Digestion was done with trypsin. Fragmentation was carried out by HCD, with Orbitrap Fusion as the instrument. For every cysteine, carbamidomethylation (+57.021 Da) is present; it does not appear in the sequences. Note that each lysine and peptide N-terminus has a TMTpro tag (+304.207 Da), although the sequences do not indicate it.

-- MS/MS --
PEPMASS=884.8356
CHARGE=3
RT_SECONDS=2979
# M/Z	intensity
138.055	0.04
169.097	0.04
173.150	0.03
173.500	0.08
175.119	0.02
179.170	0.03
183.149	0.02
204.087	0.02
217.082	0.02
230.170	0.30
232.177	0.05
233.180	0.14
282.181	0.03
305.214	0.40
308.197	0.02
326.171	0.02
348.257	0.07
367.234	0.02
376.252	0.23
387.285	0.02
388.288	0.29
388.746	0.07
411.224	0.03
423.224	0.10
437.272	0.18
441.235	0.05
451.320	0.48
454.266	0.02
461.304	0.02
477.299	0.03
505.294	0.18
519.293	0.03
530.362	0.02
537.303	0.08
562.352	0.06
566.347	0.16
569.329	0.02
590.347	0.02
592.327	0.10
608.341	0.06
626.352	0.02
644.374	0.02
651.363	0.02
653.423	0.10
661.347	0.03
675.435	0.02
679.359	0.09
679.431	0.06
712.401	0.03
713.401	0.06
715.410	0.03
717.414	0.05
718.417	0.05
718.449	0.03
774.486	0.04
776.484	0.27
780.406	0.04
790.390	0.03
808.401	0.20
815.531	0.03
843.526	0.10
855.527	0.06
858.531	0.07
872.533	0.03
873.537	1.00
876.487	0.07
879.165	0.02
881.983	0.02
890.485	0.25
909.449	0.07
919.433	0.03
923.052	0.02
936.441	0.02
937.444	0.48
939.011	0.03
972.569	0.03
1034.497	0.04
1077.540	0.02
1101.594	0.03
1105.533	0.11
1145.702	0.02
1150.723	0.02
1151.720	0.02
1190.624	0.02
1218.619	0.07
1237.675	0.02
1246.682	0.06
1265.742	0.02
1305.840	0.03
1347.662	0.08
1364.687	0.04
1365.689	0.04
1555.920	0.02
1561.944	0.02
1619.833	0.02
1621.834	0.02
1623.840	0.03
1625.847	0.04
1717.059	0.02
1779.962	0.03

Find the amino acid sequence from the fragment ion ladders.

Neutral precursor mass: 2651.485 Da, from m/z 884.8356 at charge 3+.

Start at 19.018 (water plus a proton) and follow the y series from the C-terminus:
y1 451.320: +432.302 = K(+304.21)
y2 566.347: +115.027 = D
y3 679.431: +113.084 = L/I
y4 776.484: +97.053 = P
y5 873.537: +97.053 = P
y6 1305.840: +432.303 = K(+304.21)
Gap from the last y ion to MH+: 1346.65 = a gap, not read here

b series, N-terminal end first, starting from the mass of a proton (1.007):
b1 376.252: +375.245 = A with the terminal +304.21
b2 505.294: +129.042 = E
b3 592.327: +87.033 = S
b4 679.359: +87.032 = S
b5 808.401: +129.042 = E
b6 937.444: +129.043 = E
b7 1034.497: +97.053 = P
b8 1105.533: +71.036 = A
b9 1218.619: +113.086 = L/I
b10 1347.662: +129.043 = E
b11 1779.962: +432.300 = K(+304.21)

The peptide AESSEEPALEKPPLDK is the match, with a theoretical mass of 2651.484 Da. The masses do not tell L from I, so that choice is not read from the ladders.

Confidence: very strong
Assignments: 169.097 [PA internal] | 217.082 [ES internal] | 282.181 [PAL internal] | 305.214 [tag ion] | 308.197 [PPL internal] | 326.171 [PLD internal] | 348.257 [a_1] | 376.252 [b_1] | 388.746 [y_4^2] | 411.224 [EPAL internal] | 423.224 [PPLD internal] | 437.272 [y_5^2] | 451.320 [y_1] | 477.299 [a_2] | 505.294 [b_2] | 530.362 [KP internal] | 562.352 [EK internal] | 566.347 [y_2] | 592.327 [b_3] | 651.363 [a_4] | 653.423 [y_6^2] | 661.347 [b_4-H2O] | 675.435 [LEK internal] | 679.359 [b_4] | 679.431 [y_3] | 774.486 [y_8^2] | 776.484 [y_4] | 780.406 [a_5] | 790.390 [b_5-H2O] | 808.401 [b_5] | 843.526 [PALEK internal] | 855.527 [y_5-H2O] | 858.531 [y_10^2] | 873.537 [y_5] | 879.165 [parent-NH3^3] | 890.485 [b_11^2] | 909.449 [a_6] | 919.433 [b_6-H2O] | 923.052 [y_11^2] | 937.444 [b_6] | 939.011 [b_12^2] | 1034.497 [b_7] | 1077.540 [a_8] | 1101.594 [b_15^2] | 1105.533 [b_8] | 1190.624 [a_9] | 1218.619 [b_9] | 1305.840 [y_6] | 1347.662 [b_10] | 1779.962 [b_11]